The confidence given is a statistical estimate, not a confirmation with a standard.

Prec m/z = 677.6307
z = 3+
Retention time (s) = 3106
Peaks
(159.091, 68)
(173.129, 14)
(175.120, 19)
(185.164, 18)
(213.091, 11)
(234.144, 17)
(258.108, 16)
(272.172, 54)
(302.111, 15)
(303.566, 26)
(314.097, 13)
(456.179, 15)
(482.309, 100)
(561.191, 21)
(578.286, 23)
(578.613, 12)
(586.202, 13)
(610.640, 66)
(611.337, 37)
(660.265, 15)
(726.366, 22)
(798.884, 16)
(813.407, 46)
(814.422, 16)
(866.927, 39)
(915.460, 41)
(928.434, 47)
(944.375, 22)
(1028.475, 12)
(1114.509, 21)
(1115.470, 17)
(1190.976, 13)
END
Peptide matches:
* AADC[Propionamide]EVEQWDSDEPIPR | secure
Modifications: propionamide on C4; Molecular formula: C85H127N23O33S; Monoisotopic mass: 2029.8687 Da; Precursor error: +0.8 ppm; Intensity explained: 50%; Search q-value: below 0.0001; From protein: Glyoxylate reductase/hydroxypyruvate reductase (GRHPR, F1MB84); Position in protein: 26-42; Species: Bos taurus; Neutral mass: 2029.870 Da
Fragment matches:
mz,ion
159.091,immonium W
175.120,y1
258.108,b3
272.172,y2
302.111,WD internal
482.309,y4
561.191,b5
660.265,b6
726.366,y6
813.407,y7
928.434,y8
1114.509,y9

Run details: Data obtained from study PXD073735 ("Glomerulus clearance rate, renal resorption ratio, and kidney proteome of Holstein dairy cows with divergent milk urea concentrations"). Species: Bos taurus. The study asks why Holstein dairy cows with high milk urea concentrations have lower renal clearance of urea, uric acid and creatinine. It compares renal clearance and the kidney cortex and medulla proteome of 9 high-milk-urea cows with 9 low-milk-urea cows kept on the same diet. Recorded for this sample: strain: German Holstein; material: kidney cortex and medulla; medium: total mixed ration, 15% crude protein. Cleavage enzyme: trypsin. Source instrument: Q Exactive HF.